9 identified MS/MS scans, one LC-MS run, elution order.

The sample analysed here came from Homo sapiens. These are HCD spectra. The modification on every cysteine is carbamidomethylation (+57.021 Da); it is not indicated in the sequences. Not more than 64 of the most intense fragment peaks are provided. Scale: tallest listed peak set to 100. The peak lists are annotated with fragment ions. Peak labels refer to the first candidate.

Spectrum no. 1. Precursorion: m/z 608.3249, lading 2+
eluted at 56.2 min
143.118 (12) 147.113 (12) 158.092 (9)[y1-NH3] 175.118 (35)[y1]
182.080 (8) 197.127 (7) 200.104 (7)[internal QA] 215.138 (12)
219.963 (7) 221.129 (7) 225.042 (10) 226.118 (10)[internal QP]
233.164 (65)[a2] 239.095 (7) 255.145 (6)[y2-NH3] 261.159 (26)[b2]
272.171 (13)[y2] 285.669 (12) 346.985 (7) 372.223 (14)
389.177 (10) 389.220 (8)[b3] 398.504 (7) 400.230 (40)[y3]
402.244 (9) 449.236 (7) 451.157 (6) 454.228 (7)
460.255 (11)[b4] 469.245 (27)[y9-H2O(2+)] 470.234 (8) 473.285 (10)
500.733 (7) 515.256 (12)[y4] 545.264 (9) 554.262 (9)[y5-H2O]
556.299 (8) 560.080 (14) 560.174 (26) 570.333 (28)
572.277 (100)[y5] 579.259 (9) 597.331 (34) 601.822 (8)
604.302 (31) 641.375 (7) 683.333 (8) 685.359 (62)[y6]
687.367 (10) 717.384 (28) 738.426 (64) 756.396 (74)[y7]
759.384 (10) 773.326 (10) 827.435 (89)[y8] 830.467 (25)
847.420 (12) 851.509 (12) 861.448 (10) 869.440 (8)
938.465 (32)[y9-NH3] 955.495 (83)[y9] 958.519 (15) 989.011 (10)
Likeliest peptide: FIQAALGDQPR
How sure: near certain
Also possible: none

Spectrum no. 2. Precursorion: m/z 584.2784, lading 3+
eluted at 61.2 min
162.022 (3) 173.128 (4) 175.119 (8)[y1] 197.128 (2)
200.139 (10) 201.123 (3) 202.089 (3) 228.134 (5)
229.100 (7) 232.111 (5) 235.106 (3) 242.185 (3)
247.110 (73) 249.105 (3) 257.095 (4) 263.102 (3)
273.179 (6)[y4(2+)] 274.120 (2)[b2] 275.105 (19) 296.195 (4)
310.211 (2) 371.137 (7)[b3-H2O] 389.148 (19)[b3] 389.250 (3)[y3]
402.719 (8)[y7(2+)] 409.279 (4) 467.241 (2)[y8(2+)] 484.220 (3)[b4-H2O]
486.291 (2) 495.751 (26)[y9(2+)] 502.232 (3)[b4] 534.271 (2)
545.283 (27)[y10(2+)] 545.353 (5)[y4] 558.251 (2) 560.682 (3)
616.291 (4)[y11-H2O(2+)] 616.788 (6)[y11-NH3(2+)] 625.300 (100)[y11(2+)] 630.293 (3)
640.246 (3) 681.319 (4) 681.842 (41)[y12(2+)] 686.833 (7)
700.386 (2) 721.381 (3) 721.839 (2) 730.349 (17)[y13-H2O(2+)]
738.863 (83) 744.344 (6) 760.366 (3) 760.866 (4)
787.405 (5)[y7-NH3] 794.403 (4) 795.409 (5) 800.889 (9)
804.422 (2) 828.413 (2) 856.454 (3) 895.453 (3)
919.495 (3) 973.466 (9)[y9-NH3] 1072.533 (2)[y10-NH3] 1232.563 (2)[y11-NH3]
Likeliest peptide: CLN[Deamidated]ICVGESGDRLTR
How sure: near certain
Also possible: none

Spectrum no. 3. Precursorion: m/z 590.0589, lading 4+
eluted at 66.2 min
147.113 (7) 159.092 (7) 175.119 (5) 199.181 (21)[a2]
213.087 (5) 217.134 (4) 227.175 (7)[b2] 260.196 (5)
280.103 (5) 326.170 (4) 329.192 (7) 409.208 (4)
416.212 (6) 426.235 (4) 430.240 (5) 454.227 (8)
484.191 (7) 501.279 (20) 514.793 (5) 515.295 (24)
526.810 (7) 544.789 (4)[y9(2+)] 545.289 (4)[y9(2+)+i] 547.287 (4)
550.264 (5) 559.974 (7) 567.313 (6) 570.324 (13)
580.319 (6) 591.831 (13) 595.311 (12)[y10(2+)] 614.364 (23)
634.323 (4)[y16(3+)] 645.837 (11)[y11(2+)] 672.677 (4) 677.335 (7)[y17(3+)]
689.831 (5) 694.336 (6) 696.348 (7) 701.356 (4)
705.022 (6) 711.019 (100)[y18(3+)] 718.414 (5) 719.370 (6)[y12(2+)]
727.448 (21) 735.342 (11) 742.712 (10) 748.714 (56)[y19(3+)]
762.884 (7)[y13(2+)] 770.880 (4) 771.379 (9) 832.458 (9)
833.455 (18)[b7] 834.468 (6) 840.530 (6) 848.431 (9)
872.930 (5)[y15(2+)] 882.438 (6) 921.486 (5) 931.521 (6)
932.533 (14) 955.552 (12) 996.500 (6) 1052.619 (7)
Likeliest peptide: ILTERGYSFTTTAEREIVRD
How sure: near certain
Also possible: none

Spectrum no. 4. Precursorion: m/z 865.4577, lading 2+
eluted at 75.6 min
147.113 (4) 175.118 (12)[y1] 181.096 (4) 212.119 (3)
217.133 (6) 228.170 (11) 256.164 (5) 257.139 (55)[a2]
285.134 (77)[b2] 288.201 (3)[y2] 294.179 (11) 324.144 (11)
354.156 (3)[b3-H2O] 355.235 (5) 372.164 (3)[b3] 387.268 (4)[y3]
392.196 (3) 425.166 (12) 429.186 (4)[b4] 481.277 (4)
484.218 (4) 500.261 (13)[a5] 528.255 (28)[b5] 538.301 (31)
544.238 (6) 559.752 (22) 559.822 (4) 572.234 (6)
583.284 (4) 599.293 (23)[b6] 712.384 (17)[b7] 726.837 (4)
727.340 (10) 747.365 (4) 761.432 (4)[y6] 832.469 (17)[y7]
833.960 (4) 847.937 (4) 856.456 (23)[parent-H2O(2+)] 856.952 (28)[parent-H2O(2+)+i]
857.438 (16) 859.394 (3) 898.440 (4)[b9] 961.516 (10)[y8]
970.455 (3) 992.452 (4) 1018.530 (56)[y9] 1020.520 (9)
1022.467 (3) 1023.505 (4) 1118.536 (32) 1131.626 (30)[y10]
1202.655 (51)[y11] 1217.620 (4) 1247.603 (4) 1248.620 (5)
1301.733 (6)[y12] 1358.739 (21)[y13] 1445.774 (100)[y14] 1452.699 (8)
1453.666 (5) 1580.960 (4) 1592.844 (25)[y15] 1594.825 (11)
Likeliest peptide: HFSGVALGEACTIVLR
How sure: near certain
Also possible: none

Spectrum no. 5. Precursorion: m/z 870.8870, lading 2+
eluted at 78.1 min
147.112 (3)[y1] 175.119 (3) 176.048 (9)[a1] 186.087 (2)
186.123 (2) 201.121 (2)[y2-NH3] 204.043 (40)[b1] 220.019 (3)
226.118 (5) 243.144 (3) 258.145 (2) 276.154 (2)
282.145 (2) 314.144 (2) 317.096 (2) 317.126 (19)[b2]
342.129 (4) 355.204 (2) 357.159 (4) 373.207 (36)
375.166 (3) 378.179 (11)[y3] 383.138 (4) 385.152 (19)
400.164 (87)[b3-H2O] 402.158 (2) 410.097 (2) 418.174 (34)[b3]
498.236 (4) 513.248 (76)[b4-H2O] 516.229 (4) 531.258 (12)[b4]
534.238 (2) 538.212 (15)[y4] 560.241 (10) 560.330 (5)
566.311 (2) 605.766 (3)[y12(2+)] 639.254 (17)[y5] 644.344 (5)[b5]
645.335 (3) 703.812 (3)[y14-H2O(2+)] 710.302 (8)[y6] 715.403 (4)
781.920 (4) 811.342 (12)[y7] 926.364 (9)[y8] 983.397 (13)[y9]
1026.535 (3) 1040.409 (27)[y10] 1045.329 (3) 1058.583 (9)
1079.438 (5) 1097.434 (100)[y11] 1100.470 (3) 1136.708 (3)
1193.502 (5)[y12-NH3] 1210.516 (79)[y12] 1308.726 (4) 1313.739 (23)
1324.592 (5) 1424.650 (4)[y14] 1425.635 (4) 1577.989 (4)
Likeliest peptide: [Carbamyl]-CITIIGGGDTATCCAK
How sure: near certain
Also possible: none

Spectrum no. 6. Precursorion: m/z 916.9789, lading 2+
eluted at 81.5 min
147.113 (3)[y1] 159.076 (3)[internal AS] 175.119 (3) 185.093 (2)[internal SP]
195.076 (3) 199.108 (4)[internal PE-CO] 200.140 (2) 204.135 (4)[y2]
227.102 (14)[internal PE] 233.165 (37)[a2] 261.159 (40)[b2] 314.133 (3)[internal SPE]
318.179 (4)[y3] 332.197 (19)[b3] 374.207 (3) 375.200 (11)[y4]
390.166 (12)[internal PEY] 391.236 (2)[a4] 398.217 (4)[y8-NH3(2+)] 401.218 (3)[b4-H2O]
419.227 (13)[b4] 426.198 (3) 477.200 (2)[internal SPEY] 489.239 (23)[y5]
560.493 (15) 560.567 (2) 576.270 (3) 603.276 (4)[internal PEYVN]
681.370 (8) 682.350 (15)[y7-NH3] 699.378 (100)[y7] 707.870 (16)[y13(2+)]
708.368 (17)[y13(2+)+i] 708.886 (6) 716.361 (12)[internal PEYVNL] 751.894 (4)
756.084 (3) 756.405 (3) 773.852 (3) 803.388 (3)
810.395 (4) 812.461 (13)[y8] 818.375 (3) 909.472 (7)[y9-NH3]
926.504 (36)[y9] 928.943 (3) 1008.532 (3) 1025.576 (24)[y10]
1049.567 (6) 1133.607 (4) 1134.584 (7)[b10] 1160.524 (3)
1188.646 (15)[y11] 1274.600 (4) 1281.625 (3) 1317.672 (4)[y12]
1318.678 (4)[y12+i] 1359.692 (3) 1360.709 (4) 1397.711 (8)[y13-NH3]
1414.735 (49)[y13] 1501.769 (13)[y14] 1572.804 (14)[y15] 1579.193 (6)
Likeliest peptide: FLASPEYVNLPINGNGK
How sure: near certain
Also possible: none

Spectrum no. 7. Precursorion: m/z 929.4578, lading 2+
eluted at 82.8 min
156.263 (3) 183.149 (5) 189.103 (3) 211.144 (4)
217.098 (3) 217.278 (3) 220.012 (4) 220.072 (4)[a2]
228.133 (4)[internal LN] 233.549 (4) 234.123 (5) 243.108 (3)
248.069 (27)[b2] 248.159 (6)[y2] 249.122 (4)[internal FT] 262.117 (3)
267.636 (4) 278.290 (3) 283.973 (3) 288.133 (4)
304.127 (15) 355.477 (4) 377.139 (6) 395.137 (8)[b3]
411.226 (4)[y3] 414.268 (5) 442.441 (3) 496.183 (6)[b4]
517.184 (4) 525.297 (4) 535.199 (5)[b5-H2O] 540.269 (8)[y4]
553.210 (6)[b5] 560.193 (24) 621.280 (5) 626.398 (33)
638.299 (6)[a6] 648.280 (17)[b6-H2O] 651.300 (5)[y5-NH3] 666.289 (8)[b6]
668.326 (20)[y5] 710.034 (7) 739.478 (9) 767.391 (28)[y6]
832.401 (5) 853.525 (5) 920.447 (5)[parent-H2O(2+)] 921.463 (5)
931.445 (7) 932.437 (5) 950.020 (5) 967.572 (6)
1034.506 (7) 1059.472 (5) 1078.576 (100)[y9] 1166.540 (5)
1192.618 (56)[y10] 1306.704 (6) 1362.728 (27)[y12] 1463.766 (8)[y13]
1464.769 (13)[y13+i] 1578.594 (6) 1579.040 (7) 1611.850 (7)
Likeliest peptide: SCFTGLNPTIVQEYTK
How sure: near certain
Also possible: none

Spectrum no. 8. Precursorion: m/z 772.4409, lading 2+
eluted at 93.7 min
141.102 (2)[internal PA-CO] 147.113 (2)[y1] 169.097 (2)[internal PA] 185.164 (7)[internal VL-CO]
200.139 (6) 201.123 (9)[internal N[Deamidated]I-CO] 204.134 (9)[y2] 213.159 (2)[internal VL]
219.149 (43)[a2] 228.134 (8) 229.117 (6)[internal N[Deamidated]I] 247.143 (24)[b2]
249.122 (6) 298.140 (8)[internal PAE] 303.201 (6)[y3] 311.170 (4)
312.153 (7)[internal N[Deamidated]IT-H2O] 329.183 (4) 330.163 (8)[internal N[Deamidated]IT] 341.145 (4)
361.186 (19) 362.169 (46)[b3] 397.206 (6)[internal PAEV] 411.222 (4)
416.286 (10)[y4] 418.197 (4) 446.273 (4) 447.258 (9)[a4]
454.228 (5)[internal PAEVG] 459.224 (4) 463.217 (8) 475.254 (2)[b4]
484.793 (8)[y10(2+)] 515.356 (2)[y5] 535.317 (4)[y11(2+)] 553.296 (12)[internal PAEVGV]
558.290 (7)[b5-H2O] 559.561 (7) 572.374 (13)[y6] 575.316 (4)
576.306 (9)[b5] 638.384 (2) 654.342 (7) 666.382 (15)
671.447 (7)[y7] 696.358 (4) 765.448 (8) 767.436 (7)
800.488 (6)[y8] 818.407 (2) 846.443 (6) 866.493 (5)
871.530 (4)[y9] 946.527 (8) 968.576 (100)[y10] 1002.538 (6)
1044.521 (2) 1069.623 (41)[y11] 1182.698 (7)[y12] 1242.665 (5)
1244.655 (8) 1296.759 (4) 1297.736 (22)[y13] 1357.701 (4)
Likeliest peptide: FVN[Deamidated]ITPAEVGVLVGK
How sure: near certain
Also possible: none

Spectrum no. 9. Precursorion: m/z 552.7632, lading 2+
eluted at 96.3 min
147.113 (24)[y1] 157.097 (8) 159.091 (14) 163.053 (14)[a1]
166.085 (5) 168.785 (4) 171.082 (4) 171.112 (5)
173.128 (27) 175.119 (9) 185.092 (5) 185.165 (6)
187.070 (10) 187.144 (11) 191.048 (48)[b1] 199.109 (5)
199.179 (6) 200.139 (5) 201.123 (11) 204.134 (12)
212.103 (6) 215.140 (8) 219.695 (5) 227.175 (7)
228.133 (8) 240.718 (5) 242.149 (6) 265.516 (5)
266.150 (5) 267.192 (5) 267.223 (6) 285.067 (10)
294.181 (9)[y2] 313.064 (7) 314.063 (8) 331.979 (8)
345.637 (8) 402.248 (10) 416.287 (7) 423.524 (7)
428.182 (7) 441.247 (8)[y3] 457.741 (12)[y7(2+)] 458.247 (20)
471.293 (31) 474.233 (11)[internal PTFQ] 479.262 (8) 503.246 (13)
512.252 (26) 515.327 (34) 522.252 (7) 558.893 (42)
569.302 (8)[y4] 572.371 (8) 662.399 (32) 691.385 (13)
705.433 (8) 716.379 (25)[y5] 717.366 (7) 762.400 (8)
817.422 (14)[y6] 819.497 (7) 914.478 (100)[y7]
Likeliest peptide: [Carbamyl]-M[Oxidation]PTFQFFK
How sure: near certain
Also possible: none